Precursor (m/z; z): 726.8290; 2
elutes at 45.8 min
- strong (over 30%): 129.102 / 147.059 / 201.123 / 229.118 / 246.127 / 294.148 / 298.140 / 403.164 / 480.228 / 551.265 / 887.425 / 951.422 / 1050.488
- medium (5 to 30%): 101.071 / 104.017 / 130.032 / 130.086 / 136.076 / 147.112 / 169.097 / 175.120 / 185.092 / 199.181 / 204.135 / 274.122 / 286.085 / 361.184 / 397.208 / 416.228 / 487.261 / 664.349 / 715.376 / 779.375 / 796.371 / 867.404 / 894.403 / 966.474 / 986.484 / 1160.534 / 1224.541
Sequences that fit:
- VEC(+71.04)VGDDIAWM(+15.99)K 0.99
Theoretical neutral mass: 1451.6425 Da
Explained intensity: 63%
Cleavages seen: 10 of 11
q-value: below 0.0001
Source protein: Phosphoenolpyruvate carboxykinase, cytosolic [GTP] (PCK1, Q8HYZ4)
Organism: Bos taurus
Peak annotations: y1-H2O (129.102); y1-NH3 (130.086); y1 (147.112); a2 (201.123); b2 (229.118); internal-C(+71.04)V-CO (246.127); internal-C(+71.04)V (274.122); y2 (294.148); b3 (403.164); y3-CH4SO (416.228); y3 (480.228); y4 (551.265); y5 (664.349); y6-CH4SO (715.376); y6 (779.375); y8-CH4SO (887.425); y7 (894.403); y8 (951.422); y9 (1050.488); y10-CH4SO (1160.534); y10 (1224.541)

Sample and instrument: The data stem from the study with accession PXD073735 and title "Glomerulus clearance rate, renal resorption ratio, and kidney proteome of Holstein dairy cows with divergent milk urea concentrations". Organism(s): Bos taurus. Proteins were proteolysed with trypsin. The measurements were made on Q Exactive HF.